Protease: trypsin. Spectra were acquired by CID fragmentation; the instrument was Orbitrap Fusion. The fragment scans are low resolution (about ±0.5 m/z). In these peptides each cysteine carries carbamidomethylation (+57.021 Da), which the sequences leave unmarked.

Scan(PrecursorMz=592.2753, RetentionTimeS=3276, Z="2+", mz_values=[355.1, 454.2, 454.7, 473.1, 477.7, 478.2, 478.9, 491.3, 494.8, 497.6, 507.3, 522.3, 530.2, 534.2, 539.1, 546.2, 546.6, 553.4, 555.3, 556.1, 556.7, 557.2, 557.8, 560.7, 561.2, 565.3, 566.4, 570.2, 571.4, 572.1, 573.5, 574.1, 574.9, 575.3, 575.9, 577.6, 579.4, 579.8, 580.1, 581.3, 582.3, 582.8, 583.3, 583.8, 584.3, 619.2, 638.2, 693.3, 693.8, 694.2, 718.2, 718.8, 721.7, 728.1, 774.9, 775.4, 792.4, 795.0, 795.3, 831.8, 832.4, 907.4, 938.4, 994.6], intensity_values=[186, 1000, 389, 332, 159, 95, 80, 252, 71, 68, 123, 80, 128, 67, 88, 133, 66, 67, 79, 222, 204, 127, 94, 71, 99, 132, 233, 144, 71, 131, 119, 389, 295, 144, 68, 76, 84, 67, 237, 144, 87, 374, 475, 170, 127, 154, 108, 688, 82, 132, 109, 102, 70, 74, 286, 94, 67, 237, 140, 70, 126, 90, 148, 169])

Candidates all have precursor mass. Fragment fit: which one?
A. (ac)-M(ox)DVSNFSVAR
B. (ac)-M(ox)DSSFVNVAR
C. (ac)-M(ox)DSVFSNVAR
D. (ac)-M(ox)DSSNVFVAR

Option C, (ac)-M(ox)DSVFSNVAR.

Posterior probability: 99%
Labelled peaks:
- y5, 546.2
- y6, 693.3
- y7, 792.4
- y9, 994.6
- b4, 491.3
- b5, 638.2
- b8, 938.4
- y7-NH3, 775.4
- b4-H2O, 473.1
- precursor-H2O++, 583.3